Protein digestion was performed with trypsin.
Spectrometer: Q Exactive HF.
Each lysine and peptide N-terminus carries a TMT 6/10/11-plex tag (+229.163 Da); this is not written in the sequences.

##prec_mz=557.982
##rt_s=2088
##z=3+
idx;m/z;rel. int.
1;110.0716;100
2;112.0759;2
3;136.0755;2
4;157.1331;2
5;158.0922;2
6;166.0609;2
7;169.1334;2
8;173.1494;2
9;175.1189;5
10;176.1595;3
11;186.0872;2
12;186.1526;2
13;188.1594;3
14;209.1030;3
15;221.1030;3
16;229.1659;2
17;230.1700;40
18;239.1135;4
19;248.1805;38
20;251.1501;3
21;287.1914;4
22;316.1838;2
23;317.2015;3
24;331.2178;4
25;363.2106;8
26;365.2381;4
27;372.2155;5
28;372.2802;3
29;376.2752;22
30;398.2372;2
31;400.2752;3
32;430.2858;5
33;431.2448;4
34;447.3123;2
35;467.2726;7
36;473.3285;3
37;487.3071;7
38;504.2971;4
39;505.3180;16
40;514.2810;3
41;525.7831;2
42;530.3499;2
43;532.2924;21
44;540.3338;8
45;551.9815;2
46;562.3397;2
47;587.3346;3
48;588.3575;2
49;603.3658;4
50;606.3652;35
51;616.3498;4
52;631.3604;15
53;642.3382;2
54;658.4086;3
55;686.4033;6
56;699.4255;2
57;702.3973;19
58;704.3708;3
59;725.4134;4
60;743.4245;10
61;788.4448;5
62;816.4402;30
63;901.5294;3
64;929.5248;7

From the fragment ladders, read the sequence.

The precursor at m/z 557.982 with charge 3+ has a neutral mass of 1670.924 Da.

For the y series, read from the C-terminus and start from water plus a proton (19.018):
y1 376.2752: +357.2574 = K(+229.16)
y2 505.3180: +129.0428 = E
y3 606.3652: +101.0472 = T
y4 743.4245: +137.0593 = H
Beyond the last y ion, up to the whole peptide (MH+): 928.51 = an unread stretch

b ladder, read from the N-terminal end, beginning with a proton (1.007):
b1 317.2015: +316.1942 = S with the terminal +229.16
b2 431.2448: +114.0433 = N
b3 532.2924: +101.0476 = T
b4 631.3604: +99.0680 = V
b5 702.3973: +71.0369 = A
b6 816.4402: +114.0429 = N
b7 929.5248: +113.0846 = L/I

The peptide in the match is SNTVANLHTEK, at 1670.936 Da by calculation. These steps cannot tell L from I.

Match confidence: 99%
Labelled peaks: y1 at 376.2752; y2 at 505.3180; y3 at 606.3652; y4 at 743.4245; y4 2+ at 372.2155; b1 at 317.2015; b2 at 431.2448; b3 at 532.2924; b4 at 631.3604; b5 at 702.3973; b6 at 816.4402; b7 at 929.5248; y2-H2O at 487.3071; y3-H2O at 588.3575; y4-H2O at 725.4134; y4-H2O 2+ at 363.2106; b3-H2O at 514.2810; a3 at 504.2971; a4 at 603.3658; a6 at 788.4448; a7 at 901.5294; precursor-H2O 3+ at 551.9815; int AN-CO at 158.0922; int AN at 186.0872; int HT-H2O at 221.1030; int HT at 239.1135; int LH at 251.1501; int VANL at 398.2372; imm. H at 110.0716; whole tag at 230.1700